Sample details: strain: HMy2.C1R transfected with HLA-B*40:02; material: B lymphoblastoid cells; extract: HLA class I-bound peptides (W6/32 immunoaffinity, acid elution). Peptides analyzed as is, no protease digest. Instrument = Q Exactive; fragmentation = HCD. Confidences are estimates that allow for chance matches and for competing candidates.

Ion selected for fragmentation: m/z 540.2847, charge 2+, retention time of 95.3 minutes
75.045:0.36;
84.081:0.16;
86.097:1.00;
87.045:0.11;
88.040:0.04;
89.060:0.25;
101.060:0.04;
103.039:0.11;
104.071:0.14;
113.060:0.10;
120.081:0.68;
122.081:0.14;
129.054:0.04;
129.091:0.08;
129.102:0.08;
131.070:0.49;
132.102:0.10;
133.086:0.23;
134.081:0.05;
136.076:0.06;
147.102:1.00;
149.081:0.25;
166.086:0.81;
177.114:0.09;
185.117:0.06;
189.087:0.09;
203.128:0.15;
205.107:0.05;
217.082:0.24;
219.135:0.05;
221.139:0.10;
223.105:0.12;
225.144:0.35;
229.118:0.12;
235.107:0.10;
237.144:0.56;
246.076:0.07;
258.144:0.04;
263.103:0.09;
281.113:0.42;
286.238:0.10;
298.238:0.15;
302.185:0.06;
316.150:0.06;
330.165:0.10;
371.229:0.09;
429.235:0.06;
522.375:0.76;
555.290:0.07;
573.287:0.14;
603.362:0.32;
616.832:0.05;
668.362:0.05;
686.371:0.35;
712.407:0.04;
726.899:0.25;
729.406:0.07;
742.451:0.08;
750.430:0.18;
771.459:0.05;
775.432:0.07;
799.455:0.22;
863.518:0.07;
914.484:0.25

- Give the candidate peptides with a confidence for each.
  KELSDLLDF, confident

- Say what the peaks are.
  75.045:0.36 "?";
84.081:0.16 "imm K-NH3";
86.097:1.00 "imm L/I";
87.045:0.11 "?";
88.040:0.04 "imm D";
89.060:0.25 "?";
101.060:0.04 "?";
103.039:0.11 "?";
104.071:0.14 "?";
113.060:0.10 "?";
120.081:0.68 "imm F";
122.081:0.14 "?";
129.054:0.04 "?";
129.091:0.08 "?";
129.102:0.08 "?";
131.070:0.49 "?";
132.102:0.10 "?";
133.086:0.23 "?";
134.081:0.05 "?";
136.076:0.06 "?";
147.102:1.00 "?";
149.081:0.25 "?";
166.086:0.81 "y1";
177.114:0.09 "?";
185.117:0.06 "?";
189.087:0.09 "?";
203.128:0.15 "?";
205.107:0.05 "?";
217.082:0.24 "?";
219.135:0.05 "?";
221.139:0.10 "?";
223.105:0.12 "?";
225.144:0.35 "?";
229.118:0.12 "?";
235.107:0.10 "?";
237.144:0.56 "?";
246.076:0.07 "?";
258.144:0.04 "b2";
263.103:0.09 "y2-H2O";
281.113:0.42 "y2";
286.238:0.10 "?";
298.238:0.15 "?";
302.185:0.06 "?";
316.150:0.06 "int. LSD";
330.165:0.10 "int. ELS";
371.229:0.09 "b3";
429.235:0.06 "int. LSDL";
522.375:0.76 "?";
555.290:0.07 "?";
573.287:0.14 "b5";
603.362:0.32 "?";
616.832:0.05 "?";
668.362:0.05 "b6-H2O";
686.371:0.35 "b6";
712.407:0.04 "?";
726.899:0.25 "?";
729.406:0.07 "?";
742.451:0.08 "?";
750.430:0.18 "?";
771.459:0.05 "a7";
775.432:0.07 "?";
799.455:0.22 "b7";
863.518:0.07 "?";
914.484:0.25 "b8"

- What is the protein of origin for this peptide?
  Transcription factor E2-alpha (TCF3, P15923), residues 14 to 22; the same sequence is also encoded elsewhere (other genes: 2).

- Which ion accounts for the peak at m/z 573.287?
  That peak, m/z 573.287, is b5: the first 5 residues (KELSD), charge 1+.

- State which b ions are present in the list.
  b2, b3, b5, b6, b7 and b8.